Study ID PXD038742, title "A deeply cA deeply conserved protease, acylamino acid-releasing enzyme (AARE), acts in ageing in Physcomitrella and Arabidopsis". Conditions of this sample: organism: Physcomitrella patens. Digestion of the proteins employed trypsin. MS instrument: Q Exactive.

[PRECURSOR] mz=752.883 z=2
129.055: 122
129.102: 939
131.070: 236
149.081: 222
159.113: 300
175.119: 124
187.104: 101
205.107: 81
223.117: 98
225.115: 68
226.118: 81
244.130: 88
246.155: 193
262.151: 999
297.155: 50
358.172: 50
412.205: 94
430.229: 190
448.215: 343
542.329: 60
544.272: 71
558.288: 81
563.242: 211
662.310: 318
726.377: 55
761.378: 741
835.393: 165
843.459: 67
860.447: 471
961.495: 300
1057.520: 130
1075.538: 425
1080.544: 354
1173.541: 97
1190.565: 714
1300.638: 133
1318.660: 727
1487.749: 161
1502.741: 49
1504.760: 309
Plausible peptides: {"SVKDNTVVVDADSR": 0.99}
Molecular formula: C61H105N19O25 | Matched intensity: 69% | Bonds covered: 11 of 13 | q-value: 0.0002 | Protein match: Pectate lyase superfamily protein domain-containing protein (LOC112286379, A0A2K1K3Y9) | Residues: 493-506 | Observed mass: 1503.751 Da | Residues whose order the peaks leave open: S1-V2, A11-D12
Peak annotations:
159.113	a2
175.119	y1
244.130	internal KD
262.151	y2
358.172	internal KDN
430.229	b4
448.215	y4
544.272	b5
563.242	y5
662.310	y6
726.377	b7-18
761.378	y7
843.459	b8
860.447	y8
961.495	y9
1057.520	y10-18
1075.538	y10
1173.541	y11-17
1190.565	y11
1300.638	y12-18
1318.660	y12
1504.760	prec